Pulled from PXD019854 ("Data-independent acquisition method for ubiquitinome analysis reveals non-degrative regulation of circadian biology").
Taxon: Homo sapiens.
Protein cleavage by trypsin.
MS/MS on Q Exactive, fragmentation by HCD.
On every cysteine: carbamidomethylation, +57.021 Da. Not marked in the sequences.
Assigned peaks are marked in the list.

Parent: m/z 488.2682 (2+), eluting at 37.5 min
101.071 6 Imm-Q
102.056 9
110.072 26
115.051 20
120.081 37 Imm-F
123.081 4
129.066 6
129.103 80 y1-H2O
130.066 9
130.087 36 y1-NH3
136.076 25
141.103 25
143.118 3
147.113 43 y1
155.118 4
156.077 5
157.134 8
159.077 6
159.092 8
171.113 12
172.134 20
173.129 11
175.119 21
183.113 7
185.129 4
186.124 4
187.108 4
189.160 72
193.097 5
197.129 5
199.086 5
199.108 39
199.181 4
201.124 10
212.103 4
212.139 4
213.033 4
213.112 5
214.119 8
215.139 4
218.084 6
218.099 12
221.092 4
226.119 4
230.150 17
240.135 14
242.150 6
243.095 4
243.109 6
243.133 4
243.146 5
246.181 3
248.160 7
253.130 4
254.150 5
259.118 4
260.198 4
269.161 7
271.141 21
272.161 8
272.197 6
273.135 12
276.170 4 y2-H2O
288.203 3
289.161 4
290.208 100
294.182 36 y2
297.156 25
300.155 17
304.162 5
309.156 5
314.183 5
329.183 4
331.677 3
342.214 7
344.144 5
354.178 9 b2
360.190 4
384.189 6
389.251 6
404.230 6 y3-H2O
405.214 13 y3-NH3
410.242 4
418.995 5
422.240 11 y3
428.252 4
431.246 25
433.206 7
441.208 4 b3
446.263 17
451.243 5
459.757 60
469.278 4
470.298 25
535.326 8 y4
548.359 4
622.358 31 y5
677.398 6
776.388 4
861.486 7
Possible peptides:
1. (pyro)-QK(gg)SLQFK | 99%
Precursor error: +3.4 ppm
Intensity explained: 25%
Bonds covered: 5 of 6
From protein: Proline-serine-threonine phosphatase-interacting protein 2 (PSTPIP2, Q9H939)
Location: 129-135
Taxon: Homo sapiens
Precursor neutral mass: 974.522 Da